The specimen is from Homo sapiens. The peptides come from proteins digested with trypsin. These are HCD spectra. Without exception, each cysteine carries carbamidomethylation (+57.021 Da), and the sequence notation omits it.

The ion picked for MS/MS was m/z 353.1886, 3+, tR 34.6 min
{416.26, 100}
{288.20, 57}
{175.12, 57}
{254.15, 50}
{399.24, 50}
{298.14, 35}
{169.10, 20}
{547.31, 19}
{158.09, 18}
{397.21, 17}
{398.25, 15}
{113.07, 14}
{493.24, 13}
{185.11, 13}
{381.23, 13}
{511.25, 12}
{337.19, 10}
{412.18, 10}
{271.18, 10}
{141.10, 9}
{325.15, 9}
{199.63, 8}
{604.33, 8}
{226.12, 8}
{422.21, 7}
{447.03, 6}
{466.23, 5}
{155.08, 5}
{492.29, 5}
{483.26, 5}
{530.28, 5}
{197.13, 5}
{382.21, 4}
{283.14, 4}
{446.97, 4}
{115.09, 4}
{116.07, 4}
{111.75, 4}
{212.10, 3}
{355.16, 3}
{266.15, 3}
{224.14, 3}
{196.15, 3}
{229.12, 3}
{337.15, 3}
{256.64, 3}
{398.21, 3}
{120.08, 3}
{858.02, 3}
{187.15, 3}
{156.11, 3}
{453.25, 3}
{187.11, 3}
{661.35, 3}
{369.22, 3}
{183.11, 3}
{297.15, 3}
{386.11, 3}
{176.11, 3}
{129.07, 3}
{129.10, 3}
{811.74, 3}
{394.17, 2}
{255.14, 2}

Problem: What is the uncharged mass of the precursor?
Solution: Multiplying (m/z − 1.00728) by 3 gives a neutral mass of 1056.544 Da.

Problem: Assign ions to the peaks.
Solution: y1 +R (175.12); y2 +L (288.20); y3 +Q (416.26); y4 +M (547.31); y5 +G (604.33); y6 +G (661.35); b2 +PA (169.10); b3 +E (298.14); b4 +V (397.21); b6 +GG (511.25); y1-NH3 (158.09); y2-NH3 (271.18); y3-H2O (398.25); y3-NH3 (399.24); y4-NH3 (530.28); b6-H2O (493.24); a2 (141.10); a4 (369.22); a6 (483.26); internal EV (229.12)

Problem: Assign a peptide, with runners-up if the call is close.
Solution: PAEVGGMQLR (0.99)